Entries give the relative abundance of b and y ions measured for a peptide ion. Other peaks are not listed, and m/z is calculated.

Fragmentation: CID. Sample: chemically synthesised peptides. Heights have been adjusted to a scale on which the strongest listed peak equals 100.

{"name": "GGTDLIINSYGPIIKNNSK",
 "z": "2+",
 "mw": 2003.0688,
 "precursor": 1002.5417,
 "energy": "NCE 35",
 "data": [[331.125,2,"b4"],[348.188,2,"y3"],[444.209,9,"b5"],[462.231,13,"y4"],[557.293,14,"b6"],[567.319,2,"y10^2"],[590.326,23,"y5"],[667.857,3,"y12^2"],[670.377,9,"b7"],[703.410,17,"y6"],[724.399,13,"y13^2"],[771.930,3,"b15^2"],[780.941,13,"y14^2"],[784.420,5,"b8"],[816.494,3,"y7"],[828.951,6,"b16^2"],[837.483,36,"y15^2"],[871.452,6,"b9"],[885.973,3,"b17^2"],[894.996,6,"y16^2"],[913.547,24,"y8"],[929.489,8,"b18^2"],[945.520,5,"y17^2"],[970.568,100,"y9"],[974.031,3,"y18^2"],[1034.515,4,"b10"],[1091.537,4,"b11"],[1133.631,26,"y10"],[1188.589,3,"b12"],[1220.663,27,"y11"],[1301.674,6,"b13"],[1334.706,57,"y12"],[1414.758,10,"b14"],[1447.790,40,"y13"],[1542.853,5,"b15"],[1560.874,10,"y14"],[1656.896,3,"b16"],[1770.938,4,"b17"]]}

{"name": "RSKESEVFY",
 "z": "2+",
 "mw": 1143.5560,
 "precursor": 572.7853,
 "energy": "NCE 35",
 "data": [[182.081,6,"y1"],[244.140,3,"b2"],[294.659,2,"b5^2"],[329.150,59,"y2"],[359.180,6,"b6^2"],[372.235,7,"b3"],[408.714,18,"b7^2"],[428.218,2,"y3"],[451.219,1,"y7^2"],[482.248,100,"b8^2"],[501.278,16,"b4"],[557.261,2,"y4"],[588.310,4,"b5"],[717.353,29,"b6"],[816.421,94,"b7"],[963.489,11,"b8"],[988.462,1,"y8"]]}

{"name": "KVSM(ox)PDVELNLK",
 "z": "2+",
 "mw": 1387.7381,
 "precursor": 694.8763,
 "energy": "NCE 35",
 "data": [[228.171,8,"b2"],[260.197,8,"y2"],[374.240,5,"y3"],[462.238,11,"b4"],[464.261,3,"y8^2"],[487.324,24,"y4"],[537.779,3,"y9^2"],[581.295,5,"y10^2"],[616.366,13,"y5"],[621.824,11,"b11^2"],[630.829,3,"y11^2"],[674.318,18,"b6"],[715.435,26,"y6"],[773.386,5,"b7"],[830.462,3,"y7"],[902.429,18,"b8"],[927.515,100,"y8"],[1015.513,13,"b9"],[1074.550,8,"y9"],[1129.556,18,"b10"],[1161.582,42,"y10"],[1242.640,13,"b11"],[1260.650,16,"y11"]]}

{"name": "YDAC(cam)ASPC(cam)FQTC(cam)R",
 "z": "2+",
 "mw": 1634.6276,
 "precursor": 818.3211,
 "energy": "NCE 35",
 "data": [[279.098,3,"b2"],[335.150,2,"y2"],[350.135,3,"b3"],[436.197,7,"y3"],[484.707,1,"y7^2"],[510.165,4,"b4"],[563.742,2,"y9^2"],[564.256,9,"y4"],[581.202,8,"b5"],[643.757,6,"y10^2"],[668.234,12,"b6"],[679.276,11,"y11^2"],[711.324,6,"y5"],[871.355,3,"y6"],[925.318,2,"b8"],[968.408,100,"y7"],[1055.440,52,"y8"],[1072.386,4,"b9"],[1126.477,19,"y9"],[1200.445,5,"b10"],[1286.507,4,"y10"],[1301.493,2,"b11"],[1461.523,1,"b12"]]}

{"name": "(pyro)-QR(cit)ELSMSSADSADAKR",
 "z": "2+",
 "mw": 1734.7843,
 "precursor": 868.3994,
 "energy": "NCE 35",
 "data": [[269.124,10,"b2"],[374.251,34,"y3"],[398.167,35,"b3"],[489.278,8,"y4"],[504.241,2,"y10^2"],[511.251,14,"b4"],[545.229,2,"b10^2"],[560.315,10,"y5"],[569.761,1,"y11^2"],[598.283,15,"b5"],[613.278,12,"y12^2"],[647.347,88,"y6"],[669.820,20,"y13^2"],[681.778,1,"b13^2"],[717.296,3,"b14^2"],[729.324,5,"b6"],[734.341,71,"y14^2"],[762.374,19,"y7"],[781.344,3,"b15^2"],[812.883,6,"y15^2"],[816.356,4,"b7"],[833.411,37,"y8"],[920.443,33,"y9"],[1007.475,100,"y10"],[1089.452,7,"b10"],[1138.516,37,"y11"],[1225.548,35,"y12"],[1247.521,4,"b12"],[1338.632,11,"y13"],[1362.548,3,"b13"],[1433.585,4,"b14"],[1467.674,4,"y14"],[1561.680,2,"b15"]]}

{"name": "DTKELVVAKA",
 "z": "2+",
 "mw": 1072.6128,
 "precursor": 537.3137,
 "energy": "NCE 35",
 "data": [[218.150,5,"y2"],[244.166,3,"y5^2"],[289.187,6,"y3"],[300.708,2,"y6^2"],[345.177,2,"b3"],[388.255,11,"y4"],[393.224,1,"b7^2"],[428.742,2,"b8^2"],[429.276,25,"y8^2"],[474.219,7,"b4"],[479.800,100,"y9^2"],[487.324,16,"y5"],[492.790,7,"b9^2"],[587.304,8,"b5"],[600.408,10,"y6"],[686.372,11,"b6"],[729.451,20,"y7"],[785.440,16,"b7"],[856.477,28,"b8"],[857.545,14,"y8"]]}

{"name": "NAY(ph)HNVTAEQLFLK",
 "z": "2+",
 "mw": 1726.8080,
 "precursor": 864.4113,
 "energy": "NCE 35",
 "data": [[260.197,6,"y2"],[407.265,21,"y3"],[424.747,2,"y7^2"],[429.117,11,"b3"],[440.671,2,"b7^2"],[475.271,3,"y8^2"],[476.190,3,"b8^2"],[520.349,14,"y4"],[540.711,6,"b9^2"],[566.176,16,"b4"],[604.740,10,"b10^2"],[648.408,32,"y5"],[650.356,33,"y11^2"],[661.282,30,"b11^2"],[680.219,25,"b5"],[734.816,26,"b12^2"],[771.871,58,"y12^2"],[777.451,39,"y6"],[779.287,66,"b6"],[791.359,24,"b13^2"],[807.390,31,"y13^2"],[848.488,63,"y7"],[880.335,9,"b7"],[949.535,100,"y8"],[951.372,19,"b8"],[1048.604,37,"y9"],[1080.415,31,"b9"],[1162.647,52,"y10"],[1208.473,26,"b10"],[1299.706,43,"y11"],[1321.557,23,"b11"],[1468.626,25,"b12"],[1581.710,14,"b13"]]}

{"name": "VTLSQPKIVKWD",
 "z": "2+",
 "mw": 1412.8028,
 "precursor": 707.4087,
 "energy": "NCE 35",
 "data": [[201.123,1,"b2"],[314.207,1,"b3"],[320.124,14,"y2"],[401.239,5,"b4"],[443.263,1,"y7^2"],[448.219,24,"y3"],[483.803,1,"b9^2"],[507.293,2,"y8^2"],[529.298,10,"b5"],[547.287,11,"y4"],[547.850,7,"b10^2"],[550.809,14,"y9^2"],[607.351,43,"y10^2"],[626.351,24,"b6"],[640.890,100,"b11^2"],[657.874,14,"y11^2"],[660.372,14,"y5"],[754.446,6,"b7"],[788.466,2,"y6"],[867.530,26,"b8"],[885.519,53,"y7"],[966.598,48,"b9"],[1013.578,2,"y8"],[1094.693,62,"b10"],[1100.610,14,"y9"],[1213.694,5,"y10"]]}